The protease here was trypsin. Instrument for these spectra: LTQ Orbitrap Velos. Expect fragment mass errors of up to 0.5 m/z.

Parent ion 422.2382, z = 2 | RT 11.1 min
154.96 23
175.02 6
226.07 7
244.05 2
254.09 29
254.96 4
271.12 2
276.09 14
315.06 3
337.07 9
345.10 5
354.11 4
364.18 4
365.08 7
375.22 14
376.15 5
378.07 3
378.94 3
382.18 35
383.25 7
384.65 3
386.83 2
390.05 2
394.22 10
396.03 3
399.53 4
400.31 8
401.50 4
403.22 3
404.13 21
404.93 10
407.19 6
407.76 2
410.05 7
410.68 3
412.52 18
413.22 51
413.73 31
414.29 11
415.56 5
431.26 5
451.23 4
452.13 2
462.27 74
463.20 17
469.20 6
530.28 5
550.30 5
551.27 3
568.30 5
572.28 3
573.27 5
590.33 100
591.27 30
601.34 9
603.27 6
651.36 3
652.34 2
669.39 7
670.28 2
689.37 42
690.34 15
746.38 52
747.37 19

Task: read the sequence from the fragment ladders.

Charge 2+ and m/z 422.2382 put the neutral mass of the precursor at 842.462 Da.

y series, read from the C-terminus, beginning at water plus a proton (19.018):
y1 175.02: +156.00 = R
y2 276.09: +101.07 = T
y3 375.22: +99.13 = V
y4 462.27: +87.05 = S
y5 590.33: +128.06 = K/Q
y6 689.37: +99.04 = V
y7 746.38: +57.01 = G
Last y -> MH+ (whole peptide): 97.09 = P

For the b series, read from the N-terminus and start from a proton (1.007):
b2 154.96: +153.95 = maybe G + P; order not shown
b3 254.09: +99.13 = V
b4 382.18: +128.09 = K/Q
b5 469.20: +87.02 = S
b6 568.30: +99.10 = V
b7 669.39: +101.09 = T
Gap between the last b ion and the whole peptide (MH+, less water): 156.07 = R

The match is PGVQSVTR (calculated mass 842.461 Da). The masses do not tell K from Q, so that choice is not read from the ladders.

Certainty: high, 99%
Annotation: 154.96 is b2; 175.02 is y1; 226.07 is a3; 254.09 is b3; 276.09 is y2; 364.18 is b4-H2O; 375.22 is y3; 376.15 is y3 13C; 382.18 is b4; 383.25 is b4 13C; 413.22 is prec-H2O^2; 451.23 is b5-H2O; 462.27 is y4; 463.20 is y4 13C; 469.20 is b5; 550.30 is b6-H2O; 568.30 is b6; 572.28 is y5-H2O; 573.27 is y5-NH3; 590.33 is y5; 591.27 is y5 13C; 651.36 is b7-H2O; 669.39 is b7; 670.28 is b7 13C; 689.37 is y6; 690.34 is y6 13C; 746.38 is y7; 747.37 is y7 13C